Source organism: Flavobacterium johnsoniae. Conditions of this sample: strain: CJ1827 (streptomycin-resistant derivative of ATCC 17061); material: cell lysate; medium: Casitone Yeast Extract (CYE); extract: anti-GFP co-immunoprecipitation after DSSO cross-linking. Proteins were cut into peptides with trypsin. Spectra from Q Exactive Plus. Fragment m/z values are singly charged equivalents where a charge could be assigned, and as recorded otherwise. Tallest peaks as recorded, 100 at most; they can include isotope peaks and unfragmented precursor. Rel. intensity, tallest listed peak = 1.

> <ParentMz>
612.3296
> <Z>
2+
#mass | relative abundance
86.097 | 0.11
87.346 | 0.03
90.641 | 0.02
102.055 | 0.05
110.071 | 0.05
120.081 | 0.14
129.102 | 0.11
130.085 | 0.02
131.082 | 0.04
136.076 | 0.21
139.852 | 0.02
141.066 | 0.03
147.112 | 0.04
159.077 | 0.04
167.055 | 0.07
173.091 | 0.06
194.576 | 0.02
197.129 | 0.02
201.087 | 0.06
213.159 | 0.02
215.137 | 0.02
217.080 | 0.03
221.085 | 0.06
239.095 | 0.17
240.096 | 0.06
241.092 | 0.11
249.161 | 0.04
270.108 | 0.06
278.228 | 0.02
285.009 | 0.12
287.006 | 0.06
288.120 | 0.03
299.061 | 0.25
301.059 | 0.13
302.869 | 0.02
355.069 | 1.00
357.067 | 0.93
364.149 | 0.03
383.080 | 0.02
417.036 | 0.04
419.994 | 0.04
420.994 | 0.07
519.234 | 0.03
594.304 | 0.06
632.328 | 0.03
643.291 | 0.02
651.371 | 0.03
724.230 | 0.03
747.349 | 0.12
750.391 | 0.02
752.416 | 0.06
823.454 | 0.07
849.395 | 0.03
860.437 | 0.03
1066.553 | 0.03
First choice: ASELATYIVEK (confidence 90%)
Mods: none; Mass error: +0.1 ppm; Backbone bonds with an ion: 6 of 10; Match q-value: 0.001; Neutral mass: 1222.645 Da; Order taken from the database: A1-S2, Y7-E10
Assigned peaks: 86.097 (Imm-L/I); 102.055 (Imm-E); 129.102 (y1-H2O); 130.085 (y1-NH3); 131.082 (a2); 136.076 (Imm-Y); 141.066 (b2-H2O); 147.112 (y1); 159.077 (b2); 270.108 (b3-H2O); 288.120 (b3); 651.371 (y5); 752.416 (y6); 823.454 (y7)